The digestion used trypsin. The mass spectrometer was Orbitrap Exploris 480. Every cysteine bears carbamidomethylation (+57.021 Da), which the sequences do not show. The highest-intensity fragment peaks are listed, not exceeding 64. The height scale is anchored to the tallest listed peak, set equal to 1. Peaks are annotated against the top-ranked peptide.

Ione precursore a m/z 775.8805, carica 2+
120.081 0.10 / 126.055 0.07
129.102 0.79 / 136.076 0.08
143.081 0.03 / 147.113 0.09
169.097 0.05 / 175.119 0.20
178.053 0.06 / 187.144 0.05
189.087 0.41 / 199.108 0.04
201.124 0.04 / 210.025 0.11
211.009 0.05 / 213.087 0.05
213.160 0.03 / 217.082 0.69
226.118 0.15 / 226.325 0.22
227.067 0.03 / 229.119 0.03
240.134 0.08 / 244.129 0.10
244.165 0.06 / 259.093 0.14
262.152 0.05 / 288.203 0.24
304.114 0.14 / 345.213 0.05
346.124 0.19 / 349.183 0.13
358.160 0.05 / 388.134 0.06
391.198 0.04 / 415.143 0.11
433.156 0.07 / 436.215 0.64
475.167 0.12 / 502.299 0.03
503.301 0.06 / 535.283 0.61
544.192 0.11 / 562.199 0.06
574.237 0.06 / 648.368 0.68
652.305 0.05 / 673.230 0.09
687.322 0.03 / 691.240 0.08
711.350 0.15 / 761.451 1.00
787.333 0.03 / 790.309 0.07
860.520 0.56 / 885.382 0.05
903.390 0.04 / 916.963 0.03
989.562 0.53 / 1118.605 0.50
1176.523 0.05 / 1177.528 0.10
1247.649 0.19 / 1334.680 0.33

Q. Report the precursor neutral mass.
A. 1549.746 Da, the result of (m/z minus 1.00728) times 2.

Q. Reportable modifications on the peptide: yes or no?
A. No modifications to list.

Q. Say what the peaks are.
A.
ion	m/z
y7	761.451
b2	217.082
y6	648.368
y4	436.215
y5	535.283
y8	860.520
y9	989.562
y10	1118.605
a2	189.087
y12	1334.680
y1	175.119
internal-ESE	346.124
y11	1247.649
internal-EE	259.093
b3	304.114
y3	349.183
internal-ESEE	475.167
b4-H2O	415.143
b5-H2O	544.192
b6-H2O	673.230
b6	691.240
b7	790.309
b4	433.156
internal-EEE	388.134
b5	562.199
internal-EEV	358.160
b8-H2O	885.382
y2	262.152
b8	903.390
internal-EV-CO	201.124
internal-VL	213.160
internal-EV	229.119

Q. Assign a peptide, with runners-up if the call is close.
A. {"SESEEEVLLVSSSR": "99%"}

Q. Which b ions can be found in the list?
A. b2, b3, b4, b5, b6, b7 and b8.

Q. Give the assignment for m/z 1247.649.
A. The ion at m/z 1247.649 is y11, corresponding to the last 11 residues (EEEVLLVSSSR), charge 1+.

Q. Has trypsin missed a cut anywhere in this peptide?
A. No missed sites.

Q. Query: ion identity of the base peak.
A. The ion observed at m/z 761.451 is y7. It represents the last 7 residues (LLVSSSR), charge 1+.